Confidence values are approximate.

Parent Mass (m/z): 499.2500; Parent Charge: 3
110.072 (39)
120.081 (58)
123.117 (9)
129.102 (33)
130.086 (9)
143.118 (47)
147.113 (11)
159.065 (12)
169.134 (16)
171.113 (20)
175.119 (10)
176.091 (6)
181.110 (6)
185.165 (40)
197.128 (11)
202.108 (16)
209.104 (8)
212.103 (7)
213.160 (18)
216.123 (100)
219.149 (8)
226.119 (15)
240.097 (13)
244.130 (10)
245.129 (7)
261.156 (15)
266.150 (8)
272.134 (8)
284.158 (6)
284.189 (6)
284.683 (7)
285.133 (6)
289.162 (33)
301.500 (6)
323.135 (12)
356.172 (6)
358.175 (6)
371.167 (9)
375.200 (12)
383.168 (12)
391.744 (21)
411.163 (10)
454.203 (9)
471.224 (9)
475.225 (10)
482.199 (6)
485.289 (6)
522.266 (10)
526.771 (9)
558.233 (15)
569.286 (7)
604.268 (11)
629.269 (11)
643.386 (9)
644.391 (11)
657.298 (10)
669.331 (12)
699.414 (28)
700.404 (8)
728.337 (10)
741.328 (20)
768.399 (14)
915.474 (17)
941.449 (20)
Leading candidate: VASDAHFVFFNNK
Estimated probability: 0.99
Precursor mass error: +1.7 ppm
Bonds covered: 9 of 12
Protein: TerD family protein (OGH68_16525, A0ABY6IAE5)
Observed mass: 1494.728 Da
Residues whose order the peaks leave open: V1-A2, S3-A5
Labelled peaks: imm(H) (110.072), imm(F) (120.081), y1-H2O (129.102), y1-NH3 (130.086), a2 (143.118), y1 (147.113), b2 (171.113), y2-NH3 (244.130), y2 (261.156), AHF internal (356.172), y3-NH3 (358.175), y3 (375.200), SDAH internal (411.163), y4 (522.266), y8++ (526.771), y5 (669.331), b7 (728.337), y6 (768.399), y7 (915.474)

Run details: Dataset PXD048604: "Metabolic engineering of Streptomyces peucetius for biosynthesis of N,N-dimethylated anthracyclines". The sample is from Streptomyces peucetius subsp. caesius. Proteolysis: trypsin. Acquisition: HCD on Q Exactive HF.